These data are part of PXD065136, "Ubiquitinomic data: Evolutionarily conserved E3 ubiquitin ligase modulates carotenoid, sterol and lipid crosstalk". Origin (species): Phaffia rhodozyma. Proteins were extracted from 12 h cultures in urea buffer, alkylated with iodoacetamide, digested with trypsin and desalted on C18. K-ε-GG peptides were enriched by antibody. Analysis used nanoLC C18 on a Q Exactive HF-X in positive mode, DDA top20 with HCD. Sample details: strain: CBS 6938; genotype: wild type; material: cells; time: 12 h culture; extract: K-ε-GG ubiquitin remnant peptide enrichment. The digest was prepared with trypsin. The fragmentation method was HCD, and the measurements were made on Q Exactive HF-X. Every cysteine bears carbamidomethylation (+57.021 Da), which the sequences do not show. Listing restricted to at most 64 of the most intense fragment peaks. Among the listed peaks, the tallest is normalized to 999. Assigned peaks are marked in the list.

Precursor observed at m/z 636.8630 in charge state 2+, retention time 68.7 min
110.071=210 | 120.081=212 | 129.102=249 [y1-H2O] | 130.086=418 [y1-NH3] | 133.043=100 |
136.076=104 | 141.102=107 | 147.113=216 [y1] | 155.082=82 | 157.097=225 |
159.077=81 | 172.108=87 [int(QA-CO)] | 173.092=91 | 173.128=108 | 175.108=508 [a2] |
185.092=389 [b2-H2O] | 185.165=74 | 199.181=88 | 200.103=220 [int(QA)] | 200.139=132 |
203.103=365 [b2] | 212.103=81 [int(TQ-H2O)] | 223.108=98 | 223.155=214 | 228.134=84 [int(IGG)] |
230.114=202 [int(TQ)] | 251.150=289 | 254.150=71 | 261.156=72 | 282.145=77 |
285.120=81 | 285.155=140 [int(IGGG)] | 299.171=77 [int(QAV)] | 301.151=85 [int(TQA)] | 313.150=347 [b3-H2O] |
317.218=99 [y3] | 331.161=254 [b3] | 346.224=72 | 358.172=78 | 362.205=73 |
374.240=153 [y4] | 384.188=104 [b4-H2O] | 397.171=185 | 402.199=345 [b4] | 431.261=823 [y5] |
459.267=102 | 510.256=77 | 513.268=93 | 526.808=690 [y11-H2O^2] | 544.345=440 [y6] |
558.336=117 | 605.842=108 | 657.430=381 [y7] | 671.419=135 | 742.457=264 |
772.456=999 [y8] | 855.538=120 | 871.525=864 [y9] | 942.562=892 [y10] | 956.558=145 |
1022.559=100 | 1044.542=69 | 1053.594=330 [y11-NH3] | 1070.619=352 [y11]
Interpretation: TTQAVDLIGGGIK (prob. 0.99)
Molecular formula: C55H97N15O19
Calculated mass: 1271.7085 Da
Precursor error: +2.3 ppm
Share of listed intensity explained: 71%
Backbone bonds with an ion: 10 of 12
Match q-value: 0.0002
Source protein: Carboxypeptidase s (A0A0F7SIS4)
Residues: 412-424
Protein's organism: Phaffia rhodozyma